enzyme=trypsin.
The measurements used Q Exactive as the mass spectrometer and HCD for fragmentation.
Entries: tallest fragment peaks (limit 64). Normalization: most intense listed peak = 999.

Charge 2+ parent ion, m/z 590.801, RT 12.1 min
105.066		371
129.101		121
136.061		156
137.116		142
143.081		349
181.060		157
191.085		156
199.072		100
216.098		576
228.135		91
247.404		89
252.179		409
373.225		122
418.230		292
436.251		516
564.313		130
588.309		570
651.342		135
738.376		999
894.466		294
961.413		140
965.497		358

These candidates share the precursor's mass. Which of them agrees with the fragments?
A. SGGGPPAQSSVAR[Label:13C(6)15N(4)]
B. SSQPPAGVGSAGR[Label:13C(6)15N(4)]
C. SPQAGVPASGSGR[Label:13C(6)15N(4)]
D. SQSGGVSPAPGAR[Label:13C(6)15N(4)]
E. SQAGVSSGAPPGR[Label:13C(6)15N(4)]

Chosen: E (SQAGVSSGAPPGR[Label:13C(6)15N(4)]).

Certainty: confident
Assignments: y4 = 436.25; y6 = 564.31; y7 = 651.34; y8 = 738.38; y10 = 894.47; y11 = 965.50; b2 = 216.10; b2-NH3 = 199.07; internal AGV = 228.14